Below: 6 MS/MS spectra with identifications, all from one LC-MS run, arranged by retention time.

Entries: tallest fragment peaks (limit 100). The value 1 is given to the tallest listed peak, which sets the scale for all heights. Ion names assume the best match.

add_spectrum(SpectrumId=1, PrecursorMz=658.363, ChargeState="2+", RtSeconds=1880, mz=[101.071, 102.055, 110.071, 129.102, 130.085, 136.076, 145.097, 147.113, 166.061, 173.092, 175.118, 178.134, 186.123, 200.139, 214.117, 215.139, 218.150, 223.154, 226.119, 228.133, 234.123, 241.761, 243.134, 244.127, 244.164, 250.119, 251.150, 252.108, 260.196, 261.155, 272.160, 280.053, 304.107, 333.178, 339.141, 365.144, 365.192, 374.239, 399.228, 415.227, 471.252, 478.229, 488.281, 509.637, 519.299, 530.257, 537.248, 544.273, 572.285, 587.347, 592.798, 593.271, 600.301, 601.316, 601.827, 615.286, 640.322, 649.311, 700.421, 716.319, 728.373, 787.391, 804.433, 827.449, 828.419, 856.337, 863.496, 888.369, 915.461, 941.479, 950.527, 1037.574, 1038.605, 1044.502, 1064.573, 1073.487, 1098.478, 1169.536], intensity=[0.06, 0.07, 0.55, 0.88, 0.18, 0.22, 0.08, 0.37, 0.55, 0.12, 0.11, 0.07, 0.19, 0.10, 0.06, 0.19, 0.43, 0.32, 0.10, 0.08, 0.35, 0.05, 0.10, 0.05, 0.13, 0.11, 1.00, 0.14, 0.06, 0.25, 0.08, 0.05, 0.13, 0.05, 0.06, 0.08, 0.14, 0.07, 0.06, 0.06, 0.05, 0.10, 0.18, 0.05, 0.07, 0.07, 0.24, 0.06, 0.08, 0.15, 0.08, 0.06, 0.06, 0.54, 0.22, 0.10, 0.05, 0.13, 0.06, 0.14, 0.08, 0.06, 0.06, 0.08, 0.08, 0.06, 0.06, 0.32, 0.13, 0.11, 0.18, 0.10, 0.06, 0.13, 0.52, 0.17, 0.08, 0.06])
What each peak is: 147.113 -> y1 +K | 261.155 -> y2 +N | 374.239 -> y3 +L | 488.281 -> y4 +N | 587.347 -> y5 +V | 863.496 -> y7 +YI | 950.527 -> y8 +S | 1064.573 -> y9 +N | 601.316 -> y10^2+ +H | 251.150 -> b2 +IH | 365.192 -> b3 +N | 615.286 -> b5 +SY | 728.373 -> b6 +I | 827.449 -> b7 +V | 941.479 -> b8 +N | 129.102 -> y1-H2O | 130.085 -> y1-NH3 | 244.127 -> y2-NH3 | 592.798 -> y10-NH3^2+ | 223.154 -> a2 | 186.123 -> int. VN-CO | 200.139 -> int. NL-CO | 214.117 -> int. VN | 228.133 -> int. NL | 252.108 -> int. HN | 339.141 -> int. HNS | 365.144 -> int. NSY | 478.229 -> int. NSYI | 110.071 -> immonium H | 136.076 -> immonium Y
Best match: IHNSYIVNLNK with an M+1 precursor
ID confidence: 99%
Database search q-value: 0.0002; Order not fixed by the main ion series: none

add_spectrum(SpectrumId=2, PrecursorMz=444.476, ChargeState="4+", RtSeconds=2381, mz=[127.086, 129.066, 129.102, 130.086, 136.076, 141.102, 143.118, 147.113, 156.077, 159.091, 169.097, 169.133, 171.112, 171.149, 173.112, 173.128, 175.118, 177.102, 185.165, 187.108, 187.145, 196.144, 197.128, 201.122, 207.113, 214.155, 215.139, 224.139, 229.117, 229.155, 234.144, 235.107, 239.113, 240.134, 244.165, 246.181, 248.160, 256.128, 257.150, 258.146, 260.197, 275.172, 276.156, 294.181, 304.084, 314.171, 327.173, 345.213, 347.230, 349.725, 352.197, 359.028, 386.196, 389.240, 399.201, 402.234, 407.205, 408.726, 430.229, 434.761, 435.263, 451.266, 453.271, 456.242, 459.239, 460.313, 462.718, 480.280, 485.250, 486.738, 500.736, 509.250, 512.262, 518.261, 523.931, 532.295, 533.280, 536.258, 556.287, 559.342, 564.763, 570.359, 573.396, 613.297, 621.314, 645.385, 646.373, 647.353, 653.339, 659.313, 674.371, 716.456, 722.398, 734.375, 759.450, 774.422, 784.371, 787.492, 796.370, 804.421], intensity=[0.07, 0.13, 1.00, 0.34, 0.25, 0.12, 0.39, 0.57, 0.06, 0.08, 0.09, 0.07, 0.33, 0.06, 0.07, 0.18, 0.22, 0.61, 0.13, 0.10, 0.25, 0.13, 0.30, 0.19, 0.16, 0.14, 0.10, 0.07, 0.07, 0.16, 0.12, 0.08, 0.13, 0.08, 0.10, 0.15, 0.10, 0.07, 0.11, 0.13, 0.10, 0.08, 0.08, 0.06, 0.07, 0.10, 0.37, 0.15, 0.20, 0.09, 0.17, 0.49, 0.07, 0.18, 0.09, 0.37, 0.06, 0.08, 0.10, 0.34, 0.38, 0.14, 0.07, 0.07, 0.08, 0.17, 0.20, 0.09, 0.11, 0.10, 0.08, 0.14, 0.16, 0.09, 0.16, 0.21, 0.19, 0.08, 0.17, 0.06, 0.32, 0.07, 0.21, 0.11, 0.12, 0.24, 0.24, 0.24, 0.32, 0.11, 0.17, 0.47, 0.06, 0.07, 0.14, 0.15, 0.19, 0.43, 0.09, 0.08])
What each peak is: 147.113 -> y1 +K | 248.160 -> y2 +T | 345.213 -> y3 +P | 173.112 -> y3^2+ | 402.234 -> y4 +G | 533.280 -> y5 +M | 774.422 -> y7 +QI | 456.242 -> y8^2+ +H | 523.931 -> y13^3+ | 500.736 -> b8^2+ | 564.763 -> b9^2+ +Q | 621.314 -> b10^2+ +I | 129.102 -> y1-H2O | 130.086 -> y1-NH3 | 177.102 -> a2
Best match: GFEREPFHQIMGPTK with an M+1 precursor
ID confidence: 99%
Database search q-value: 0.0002; Order not fixed by the main ion series: G1-F2, E3-F7

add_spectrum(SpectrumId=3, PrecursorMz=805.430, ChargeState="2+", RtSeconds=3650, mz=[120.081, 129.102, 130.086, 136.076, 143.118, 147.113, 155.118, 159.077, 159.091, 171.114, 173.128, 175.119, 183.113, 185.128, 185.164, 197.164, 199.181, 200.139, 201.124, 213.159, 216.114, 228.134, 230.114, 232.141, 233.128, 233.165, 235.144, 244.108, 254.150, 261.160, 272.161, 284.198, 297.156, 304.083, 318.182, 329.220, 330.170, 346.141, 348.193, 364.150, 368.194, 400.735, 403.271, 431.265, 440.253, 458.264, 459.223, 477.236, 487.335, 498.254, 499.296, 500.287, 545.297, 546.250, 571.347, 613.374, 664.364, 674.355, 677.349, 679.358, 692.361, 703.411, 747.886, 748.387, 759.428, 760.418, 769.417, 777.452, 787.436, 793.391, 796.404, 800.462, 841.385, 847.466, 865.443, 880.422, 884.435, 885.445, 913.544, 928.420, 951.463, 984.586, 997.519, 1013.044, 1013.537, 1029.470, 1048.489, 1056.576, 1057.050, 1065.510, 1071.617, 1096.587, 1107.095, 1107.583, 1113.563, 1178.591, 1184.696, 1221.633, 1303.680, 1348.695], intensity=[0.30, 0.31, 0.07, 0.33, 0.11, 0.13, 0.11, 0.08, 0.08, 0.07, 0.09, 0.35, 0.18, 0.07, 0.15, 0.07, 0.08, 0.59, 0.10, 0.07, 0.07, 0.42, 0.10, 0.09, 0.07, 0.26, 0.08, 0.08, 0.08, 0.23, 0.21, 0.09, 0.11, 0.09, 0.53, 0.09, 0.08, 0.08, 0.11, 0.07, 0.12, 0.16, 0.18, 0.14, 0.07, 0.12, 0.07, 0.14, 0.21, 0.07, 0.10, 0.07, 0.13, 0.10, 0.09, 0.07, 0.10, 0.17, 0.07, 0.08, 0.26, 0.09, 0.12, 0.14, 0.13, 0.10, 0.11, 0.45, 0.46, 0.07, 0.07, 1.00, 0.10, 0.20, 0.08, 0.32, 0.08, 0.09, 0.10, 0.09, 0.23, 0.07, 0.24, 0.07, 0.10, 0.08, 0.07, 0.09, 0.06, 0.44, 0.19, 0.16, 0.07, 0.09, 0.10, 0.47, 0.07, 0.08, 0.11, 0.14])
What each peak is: 175.119 -> y1 +R | 679.358 -> y5 | 793.391 -> y6 +N | 880.422 -> y7 +S | 951.463 -> y8 +A | 1065.510 -> y9 +N | 1178.591 -> y10 +L | 1348.695 -> y12 +GI | 748.387 -> y13^2+ +F | 261.160 -> b2 +LF | 318.182 -> b3 +G | 431.265 -> b4 +I | 1048.489 -> y9-NH3 | 233.165 -> a2 | 403.271 -> a4 | 284.198 -> int. GIL | 120.081 -> immonium F | 136.076 -> immonium Y
Best match: LFGILNASNYNNIR with an M+1 precursor
ID confidence: 99%
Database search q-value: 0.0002; Order not fixed by the main ion series: Y10-I13

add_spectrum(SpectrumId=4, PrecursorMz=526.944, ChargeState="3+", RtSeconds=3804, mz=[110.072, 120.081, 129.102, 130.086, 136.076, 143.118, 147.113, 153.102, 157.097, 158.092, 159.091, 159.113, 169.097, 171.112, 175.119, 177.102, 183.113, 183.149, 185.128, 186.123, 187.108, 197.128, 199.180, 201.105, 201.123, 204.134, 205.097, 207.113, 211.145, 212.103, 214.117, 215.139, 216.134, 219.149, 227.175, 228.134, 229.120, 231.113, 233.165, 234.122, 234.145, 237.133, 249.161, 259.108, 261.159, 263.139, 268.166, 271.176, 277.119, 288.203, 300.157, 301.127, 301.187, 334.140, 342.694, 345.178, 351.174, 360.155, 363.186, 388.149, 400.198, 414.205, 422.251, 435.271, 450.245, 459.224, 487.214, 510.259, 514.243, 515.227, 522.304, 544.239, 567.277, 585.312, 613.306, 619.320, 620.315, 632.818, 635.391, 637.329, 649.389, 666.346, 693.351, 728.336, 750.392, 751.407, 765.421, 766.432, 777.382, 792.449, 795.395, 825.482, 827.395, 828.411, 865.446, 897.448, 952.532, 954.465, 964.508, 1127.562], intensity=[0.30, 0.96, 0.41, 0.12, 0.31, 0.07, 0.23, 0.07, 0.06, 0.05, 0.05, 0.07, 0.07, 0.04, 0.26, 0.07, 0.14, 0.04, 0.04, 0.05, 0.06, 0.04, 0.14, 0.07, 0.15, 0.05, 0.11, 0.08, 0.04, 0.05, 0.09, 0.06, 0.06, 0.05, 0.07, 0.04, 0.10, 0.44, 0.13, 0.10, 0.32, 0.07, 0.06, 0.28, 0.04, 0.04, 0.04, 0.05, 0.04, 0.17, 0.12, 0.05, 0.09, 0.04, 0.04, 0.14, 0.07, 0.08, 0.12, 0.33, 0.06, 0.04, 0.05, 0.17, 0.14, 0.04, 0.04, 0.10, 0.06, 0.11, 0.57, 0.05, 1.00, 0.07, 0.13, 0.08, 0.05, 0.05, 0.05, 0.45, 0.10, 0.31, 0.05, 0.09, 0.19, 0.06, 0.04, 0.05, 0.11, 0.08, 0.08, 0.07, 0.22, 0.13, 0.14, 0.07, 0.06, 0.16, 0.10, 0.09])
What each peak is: 175.119 -> y1 +R | 288.203 -> y2 +L | 435.271 -> y3 +F | 522.304 -> y4 +S | 637.329 -> y5 +D | 865.446 -> y7 +DL | 964.508 -> y8 +V | 1127.562 -> y9 +Y | 632.818 -> y10^2+ +H | 214.117 -> b2 +VN | 450.245 -> b4 +VH | 613.306 -> b5 +Y | 827.395 -> b7 +VD | 414.205 -> b7^2+ | 158.092 -> y1-NH3 | 271.176 -> y2-NH3 | 619.320 -> y5-H2O | 186.123 -> a2 | 422.251 -> a4 | 585.312 -> a5 | 351.174 -> int. NVH | 400.198 -> int. VHY | 514.243 -> int. NVHY | 515.227 -> int. HYVD | 110.072 -> immonium H | 120.081 -> immonium F | 136.076 -> immonium Y
Best match: VNVHYVDLDSFLR with an M+2 precursor
ID confidence: 99%
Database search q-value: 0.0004; Order not fixed by the main ion series: V1-N2

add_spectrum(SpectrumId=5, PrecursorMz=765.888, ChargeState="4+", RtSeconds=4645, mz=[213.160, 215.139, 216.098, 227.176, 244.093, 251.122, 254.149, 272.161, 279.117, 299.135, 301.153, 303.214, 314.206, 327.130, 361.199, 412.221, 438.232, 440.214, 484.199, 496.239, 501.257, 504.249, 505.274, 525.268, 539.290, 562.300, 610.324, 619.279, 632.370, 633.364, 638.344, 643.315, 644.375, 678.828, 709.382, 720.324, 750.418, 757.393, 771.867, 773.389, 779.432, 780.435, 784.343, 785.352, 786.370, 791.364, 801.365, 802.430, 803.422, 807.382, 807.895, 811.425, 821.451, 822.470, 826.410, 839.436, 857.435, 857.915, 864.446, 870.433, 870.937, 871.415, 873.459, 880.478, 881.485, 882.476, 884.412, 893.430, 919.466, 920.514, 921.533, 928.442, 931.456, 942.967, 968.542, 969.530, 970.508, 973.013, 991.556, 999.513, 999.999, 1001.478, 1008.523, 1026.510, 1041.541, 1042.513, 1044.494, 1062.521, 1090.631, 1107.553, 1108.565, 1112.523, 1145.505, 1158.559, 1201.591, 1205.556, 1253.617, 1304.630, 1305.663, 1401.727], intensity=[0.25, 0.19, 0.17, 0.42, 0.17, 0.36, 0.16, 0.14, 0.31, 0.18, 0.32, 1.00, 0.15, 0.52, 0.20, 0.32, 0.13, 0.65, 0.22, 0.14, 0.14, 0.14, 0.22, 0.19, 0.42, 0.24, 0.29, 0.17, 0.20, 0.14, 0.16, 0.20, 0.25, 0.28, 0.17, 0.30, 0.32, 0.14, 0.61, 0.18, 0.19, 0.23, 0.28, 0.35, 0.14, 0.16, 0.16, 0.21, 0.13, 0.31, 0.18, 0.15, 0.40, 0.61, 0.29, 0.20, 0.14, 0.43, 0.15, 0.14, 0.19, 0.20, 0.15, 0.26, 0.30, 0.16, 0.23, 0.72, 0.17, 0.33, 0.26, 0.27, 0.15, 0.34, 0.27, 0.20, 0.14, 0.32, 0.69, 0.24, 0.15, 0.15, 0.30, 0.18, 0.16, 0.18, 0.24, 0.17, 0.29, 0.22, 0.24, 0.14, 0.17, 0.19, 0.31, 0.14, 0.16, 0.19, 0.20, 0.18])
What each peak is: 303.214 -> y2 +KR | 505.274 -> y4 +SD | 643.315 -> y11^2+ | 678.828 -> y12^2+ +A | 771.867 -> y13^2+ +W | 807.382 -> y14^2+ +A | 857.915 -> y15^2+ +T | 893.430 -> y16^2+ +A | 942.967 -> y17^2+ +V | 999.513 -> y18^2+ +L | 1107.553 -> y20^2+ +SE | 1201.591 -> y22^2+ +ST | 314.206 -> b3 +SIL | 1062.521 -> b11 | 884.412 -> y16-H2O^2+ | 254.149 -> int. VAT-H2O | 272.161 -> int. VAT
Best match: SILSSGLSTSELVATAWASASTYRDSDKR with an M+1 precursor
ID confidence: 90%
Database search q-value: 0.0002; Order not fixed by the main ion series: S1-L3, S4-L7, S8-T9, S10-E11, S19-D25, S26-D27, K28-R29

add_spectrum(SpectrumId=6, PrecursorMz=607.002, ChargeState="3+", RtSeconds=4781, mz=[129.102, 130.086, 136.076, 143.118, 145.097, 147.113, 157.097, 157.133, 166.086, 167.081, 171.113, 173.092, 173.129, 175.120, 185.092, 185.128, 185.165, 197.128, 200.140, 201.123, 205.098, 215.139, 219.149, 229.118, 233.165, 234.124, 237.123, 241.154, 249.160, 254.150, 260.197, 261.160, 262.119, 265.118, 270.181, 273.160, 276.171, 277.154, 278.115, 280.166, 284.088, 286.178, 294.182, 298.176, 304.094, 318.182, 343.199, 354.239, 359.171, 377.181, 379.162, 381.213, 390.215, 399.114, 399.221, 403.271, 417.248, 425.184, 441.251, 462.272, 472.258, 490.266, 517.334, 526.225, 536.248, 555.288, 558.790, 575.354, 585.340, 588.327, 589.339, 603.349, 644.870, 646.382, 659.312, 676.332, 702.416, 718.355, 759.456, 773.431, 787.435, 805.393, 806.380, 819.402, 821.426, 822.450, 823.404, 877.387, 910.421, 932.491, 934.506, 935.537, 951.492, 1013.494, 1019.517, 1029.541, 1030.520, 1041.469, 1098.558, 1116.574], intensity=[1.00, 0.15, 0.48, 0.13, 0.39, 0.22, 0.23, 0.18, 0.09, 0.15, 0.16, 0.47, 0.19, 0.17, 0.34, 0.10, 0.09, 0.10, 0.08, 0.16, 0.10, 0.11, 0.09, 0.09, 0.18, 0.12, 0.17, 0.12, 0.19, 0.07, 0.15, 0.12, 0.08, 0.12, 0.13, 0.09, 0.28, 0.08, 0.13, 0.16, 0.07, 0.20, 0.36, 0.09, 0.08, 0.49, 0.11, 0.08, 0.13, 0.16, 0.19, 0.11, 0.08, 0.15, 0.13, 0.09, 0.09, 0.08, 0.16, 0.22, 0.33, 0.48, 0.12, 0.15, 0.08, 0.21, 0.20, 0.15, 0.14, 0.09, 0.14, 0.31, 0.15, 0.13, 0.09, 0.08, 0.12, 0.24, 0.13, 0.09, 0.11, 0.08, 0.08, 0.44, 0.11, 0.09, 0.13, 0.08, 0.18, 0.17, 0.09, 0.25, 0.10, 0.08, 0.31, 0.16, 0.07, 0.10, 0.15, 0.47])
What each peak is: 166.086 -> y1 +F | 294.182 -> y2 +K | 441.251 -> y3 +F | 555.288 -> y4 +N | 718.355 -> y5 +Y | 819.402 -> y6 +T | 932.491 -> y7 +I | 1019.517 -> y8 +S | 1116.574 -> y9 +P | 558.790 -> y9^2+ | 173.092 -> b2 +TA | 286.178 -> b3 +I | 490.266 -> b5 +FG | 603.349 -> b6 +I | 702.416 -> b7 +V | 276.171 -> y2-H2O | 277.154 -> y2-NH3 | 1098.558 -> y9-H2O | 472.258 -> b5-H2O | 585.340 -> b6-H2O | 145.097 -> a2 | 462.272 -> a5 | 575.354 -> a6 | 270.181 -> int. GIV | 280.166 -> int. PSI-H2O | 298.176 -> int. PSI | 318.182 -> int. IFG | 379.162 -> int. TYN | 390.215 -> int. NFK | 399.221 -> int. PSIT | 417.248 -> int. FGIV | 425.184 -> int. YNF | 676.332 -> int. PSITYN | 136.076 -> immonium Y
Best match: TAIFGIVPSITYNFKF with an M+1 precursor
ID confidence: 99%
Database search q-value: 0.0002; Order not fixed by the main ion series: T1-A2, F4-G5

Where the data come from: Sample source (organism): Maribacter sp. MAR_2009_72. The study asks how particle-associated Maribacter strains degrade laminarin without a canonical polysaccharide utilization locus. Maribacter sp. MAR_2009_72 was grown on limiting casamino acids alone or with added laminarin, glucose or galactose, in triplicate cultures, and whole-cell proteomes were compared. Experimental condition: strain: MAR_2009_72 (DSM 29384); material: cells; medium: HaHa_100V with 0.3 g/L casamino acids; treatment: galactose; dose: 2 g/L; time: harvest at OD600 0.25. Digestion protease: trypsin. The measurements used Q Exactive HF as the mass spectrometer and HCD for fragmentation.